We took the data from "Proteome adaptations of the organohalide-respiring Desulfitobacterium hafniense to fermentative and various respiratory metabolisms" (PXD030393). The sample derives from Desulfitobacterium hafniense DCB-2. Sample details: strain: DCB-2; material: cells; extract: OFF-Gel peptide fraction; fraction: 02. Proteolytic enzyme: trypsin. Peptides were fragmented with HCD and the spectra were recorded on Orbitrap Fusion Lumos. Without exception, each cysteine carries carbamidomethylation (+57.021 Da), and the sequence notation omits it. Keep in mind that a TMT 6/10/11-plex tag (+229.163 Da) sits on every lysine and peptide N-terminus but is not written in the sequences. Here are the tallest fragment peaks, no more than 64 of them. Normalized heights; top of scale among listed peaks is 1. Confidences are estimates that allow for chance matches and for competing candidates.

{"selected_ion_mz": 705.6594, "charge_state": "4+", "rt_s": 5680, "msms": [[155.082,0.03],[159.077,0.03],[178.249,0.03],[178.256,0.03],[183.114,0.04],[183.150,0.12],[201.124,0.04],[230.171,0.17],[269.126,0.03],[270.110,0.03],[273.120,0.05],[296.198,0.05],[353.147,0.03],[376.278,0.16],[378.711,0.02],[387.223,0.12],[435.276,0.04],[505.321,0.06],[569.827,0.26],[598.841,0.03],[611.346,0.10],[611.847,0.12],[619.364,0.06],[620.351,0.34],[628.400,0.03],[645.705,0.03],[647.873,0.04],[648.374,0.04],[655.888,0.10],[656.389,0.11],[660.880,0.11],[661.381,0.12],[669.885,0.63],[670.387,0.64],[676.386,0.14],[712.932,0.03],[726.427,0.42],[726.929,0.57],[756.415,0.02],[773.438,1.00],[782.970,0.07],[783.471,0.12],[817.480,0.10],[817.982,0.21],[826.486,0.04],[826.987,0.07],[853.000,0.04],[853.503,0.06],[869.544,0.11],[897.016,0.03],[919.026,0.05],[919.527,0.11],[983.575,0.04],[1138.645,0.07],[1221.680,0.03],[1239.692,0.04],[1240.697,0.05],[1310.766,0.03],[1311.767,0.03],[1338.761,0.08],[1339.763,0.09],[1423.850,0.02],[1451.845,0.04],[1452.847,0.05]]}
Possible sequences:
1) RIEIQPGDTVIISANPIPGNEK - 99%
Calculated monoisotopic mass: 2818.5958 Da; Mass error: +4.5 ppm; Backbone bonds with an ion: 14 of 21; Source protein: Ribonuclease J (rnj, B8FQY7); Protein positions: 316-337; Species: Desulfitobacterium hafniense; Measured neutral mass: 2818.608 Da; Residues the ladder does not order: R1-E3, I4-Q5, P6-D8, A14-N15, P16-I17
Fragment matches: {"int PG": 155.082, "int SA": 159.077, "int TV-18": 183.114, "int TV": 201.124, "whole tag": 230.171, "int PGN": 269.126, "int PGD": 270.110, "int SAN": 273.120, "y1": 376.278, "y5-17^2+": 378.711, "y5^2+": 387.223, "b5^2+": 435.276, "y2": 505.321, "b8^2+": 569.827, "b9-18^2+": 611.346, "b9-18^2+ isotope": 611.847, "y3": 619.364, "b9^2+": 620.351, "b3": 628.400, "b10-18^2+": 660.880, "b10-18^2+ isotope": 661.381, "b10^2+": 669.885, "b10^2+ isotope": 670.387, "y4": 676.386, "b11^2+": 726.427, "b11^2+ isotope": 726.929, "y5-17": 756.415, "y5": 773.438, "b12^2+": 782.970, "b12^2+ isotope": 783.471, "b13-18^2+": 817.480, "b13^2+": 826.486, "b13^2+ isotope": 826.987, "b14-18^2+": 853.000, "b14-18^2+ isotope": 853.503, "b5": 869.544, "b15^2+": 919.026, "b15^2+ isotope": 919.527, "y7": 983.575, "b8": 1138.645, "b9-18": 1221.680, "b9": 1239.692, "b9 isotope": 1240.697, "a10": 1310.766, "a10 isotope": 1311.767, "b10": 1338.761, "b10 isotope": 1339.763, "a11": 1423.850, "b11": 1451.845, "b11 isotope": 1452.847}